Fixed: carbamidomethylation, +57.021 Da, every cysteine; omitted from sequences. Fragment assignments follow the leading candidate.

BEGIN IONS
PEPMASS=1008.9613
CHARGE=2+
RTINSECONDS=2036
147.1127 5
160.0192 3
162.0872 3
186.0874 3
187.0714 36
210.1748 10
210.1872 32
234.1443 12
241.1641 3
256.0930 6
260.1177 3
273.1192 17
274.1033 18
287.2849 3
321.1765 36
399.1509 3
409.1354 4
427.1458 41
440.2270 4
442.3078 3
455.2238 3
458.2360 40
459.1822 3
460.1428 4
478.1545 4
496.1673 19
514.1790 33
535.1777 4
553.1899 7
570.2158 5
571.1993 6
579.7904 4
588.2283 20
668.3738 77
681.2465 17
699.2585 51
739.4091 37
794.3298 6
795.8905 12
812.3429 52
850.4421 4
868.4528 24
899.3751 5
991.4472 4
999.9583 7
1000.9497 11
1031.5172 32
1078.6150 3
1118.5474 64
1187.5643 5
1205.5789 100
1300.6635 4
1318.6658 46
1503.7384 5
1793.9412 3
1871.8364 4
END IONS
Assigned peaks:
* 147.1127 = y1
* 234.1443 = y2
* 321.1765 = y3
* 458.2360 = y4
* 668.3738 = y6
* 739.4091 = y7
* 868.4528 = y8
* 1031.5172 = y9
* 1118.5474 = y10
* 1205.5789 = y11
* 1318.6658 = y12
* 1503.7384 = y14
* 795.8905 = y15(2+)
* 427.1458 = b4
* 514.1790 = b5
* 571.1993 = b6
* 699.2585 = b7
* 812.3429 = b8
* 899.3751 = b9
* 440.2270 = y4-H2O
* 850.4421 = y8-H2O
* 1187.5643 = y11-H2O
* 1300.6635 = y12-H2O
* 409.1354 = b4-H2O
* 496.1673 = b5-H2O
* 553.1899 = b6-H2O
* 681.2465 = b7-H2O
* 794.3298 = b8-H2O
* 399.1509 = a4
* 999.9583 = precursor-H2O(2+)
* 186.0874 = int. GQ
* 187.0714 = int. EG
* 256.0930 = int. GES-H2O
* 273.1192 = int. SGQ
* 274.1033 = int. GES
Top candidate: (-17.03)-QEGESGQISSYEAPIHSSK (confidence 99%)
Modifications: cyclisation to pyroglutamate on the N-terminus | Precursor error: +0.4 ppm | Matched intensity: 86% | From protein: Large ribosomal subunit protein uL24 (rplX, P73309) | Position in protein: 61-79 | Order not fixed by the main ion series: Q1-E4, P14-I15

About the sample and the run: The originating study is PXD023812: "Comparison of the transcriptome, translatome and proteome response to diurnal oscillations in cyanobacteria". The origin of the sample is Synechocystis sp. PCC 6803 substr. GT-I. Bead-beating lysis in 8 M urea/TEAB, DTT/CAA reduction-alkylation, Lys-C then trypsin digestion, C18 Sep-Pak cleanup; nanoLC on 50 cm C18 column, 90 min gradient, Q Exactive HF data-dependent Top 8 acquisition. Sample conditions: strain: PCC 6803 substrain GT-I; material: cells; medium: BG-11; setting: turbidostat photobioreactor, artificial day-night light regime, 7% CO2. Proteins were subjected to digestion with trypsin. Fragment spectra were generated by HCD and measured on Q Exactive HF.